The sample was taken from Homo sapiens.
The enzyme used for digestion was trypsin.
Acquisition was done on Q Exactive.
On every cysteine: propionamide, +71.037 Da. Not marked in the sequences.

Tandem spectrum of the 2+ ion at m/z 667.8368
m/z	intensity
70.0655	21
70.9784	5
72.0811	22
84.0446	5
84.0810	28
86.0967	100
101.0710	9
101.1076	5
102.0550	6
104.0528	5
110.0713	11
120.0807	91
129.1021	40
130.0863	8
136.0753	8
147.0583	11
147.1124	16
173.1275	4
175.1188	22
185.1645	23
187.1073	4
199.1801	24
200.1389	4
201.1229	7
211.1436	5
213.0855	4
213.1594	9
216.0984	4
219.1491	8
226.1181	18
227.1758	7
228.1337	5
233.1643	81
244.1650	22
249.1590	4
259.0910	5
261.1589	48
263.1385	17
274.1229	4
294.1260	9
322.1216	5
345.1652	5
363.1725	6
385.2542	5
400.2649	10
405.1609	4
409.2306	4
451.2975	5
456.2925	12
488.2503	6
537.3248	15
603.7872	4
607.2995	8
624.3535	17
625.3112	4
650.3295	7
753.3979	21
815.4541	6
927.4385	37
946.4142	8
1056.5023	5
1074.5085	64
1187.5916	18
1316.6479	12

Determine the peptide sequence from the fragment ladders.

A precursor at m/z 667.8368 with charge 2+ means a neutral mass of 1333.659 Da.

y ladder, read from the C-terminal end, beginning with water plus a proton (19.018):
y1 147.1124: +128.0946 = K
y2 244.1650: +97.0526 = P
y3 400.2649: +156.0999 = R
y4 537.3248: +137.0599 = H
y6 753.3979: +216.0731 = maybe D + T, or E + S; order not shown
y7 927.4385: +174.0406 = C(+71.04)
y8 1074.5085: +147.0700 = F
y9 1187.5916: +113.0831 = L/I
The whole peptide (MH+) lies 147.07 above the last y ion, matching F

From these steps alone: FLFC[216.0731]HRPK. Mass does not tell L from I, so L stands for either.

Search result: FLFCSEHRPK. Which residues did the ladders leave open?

The gap of 216.0731 is SE, calculated 216.075.
Calculated mass 1333.660 Da; observed 1333.659 Da.

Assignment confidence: almost certain, 98%
What each peak is: {"70.07": "imm(P)", "84.04": "imm(E-H2O)", "84.08": "imm(K-NH3)", "86.10": "imm(L/I)", "101.11": "imm(K)", "102.06": "imm(E)", "110.07": "imm(H)", "120.08": "imm(F)", "129.10": "y1-H2O", "130.09": "y1-NH3", "147.11": "y1", "233.16": "a2", "244.17": "y2", "261.16": "b2", "294.13": "internal FC-CO", "322.12": "internal FC", "400.26": "y3", "537.32": "y4", "753.40": "y6", "927.44": "y7", "1056.50": "y8-H2O", "1074.51": "y8", "1187.59": "y9"}